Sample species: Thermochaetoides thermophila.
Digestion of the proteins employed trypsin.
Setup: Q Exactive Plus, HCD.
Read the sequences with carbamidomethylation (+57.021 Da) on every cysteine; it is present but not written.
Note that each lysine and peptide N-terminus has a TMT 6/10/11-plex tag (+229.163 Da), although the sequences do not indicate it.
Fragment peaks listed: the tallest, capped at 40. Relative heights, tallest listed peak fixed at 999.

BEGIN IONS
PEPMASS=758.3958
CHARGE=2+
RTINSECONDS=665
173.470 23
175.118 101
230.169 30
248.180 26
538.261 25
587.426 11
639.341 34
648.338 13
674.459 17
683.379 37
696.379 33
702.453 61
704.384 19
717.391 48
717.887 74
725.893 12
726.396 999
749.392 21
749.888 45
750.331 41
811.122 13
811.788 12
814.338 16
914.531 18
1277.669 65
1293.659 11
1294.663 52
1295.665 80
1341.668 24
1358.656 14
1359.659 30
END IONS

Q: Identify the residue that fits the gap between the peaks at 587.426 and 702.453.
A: That is a gap of 115.027, so it matches aspartate (D) (residue mass 115.027).

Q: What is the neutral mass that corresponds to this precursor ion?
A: 1514.777 Da, where the mass equals 2 times (m/z − 1.00728).

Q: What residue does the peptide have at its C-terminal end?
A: Arginine, symbol R.

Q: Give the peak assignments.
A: [(175.118, "y1+"), (230.169, "intact tag"), (538.261, "y4+"), (587.426, "b1+"), (674.459, "a2+"), (702.453, "b2+"), (726.396, "parent-CH4SO++"), (749.392, "parent-H2O++"), (749.888, "parent-NH3++"), (814.338, "y6+"), (914.531, "b4-CH4SO+"), (1277.669, "b7-CH4SO+"), (1341.668, "b7+")]

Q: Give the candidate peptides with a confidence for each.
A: KDM(ox)EFTDR (high)

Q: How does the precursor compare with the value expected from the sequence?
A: The calculated m/z comes out at 758.3975, for an error of -2.3 ppm.

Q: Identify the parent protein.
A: coproporphyrinogen oxidase (CTHT_0005000, G0RY10, Chaetomium thermophilum), residues 257 to 264.

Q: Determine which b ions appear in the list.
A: b1, b2 and b7.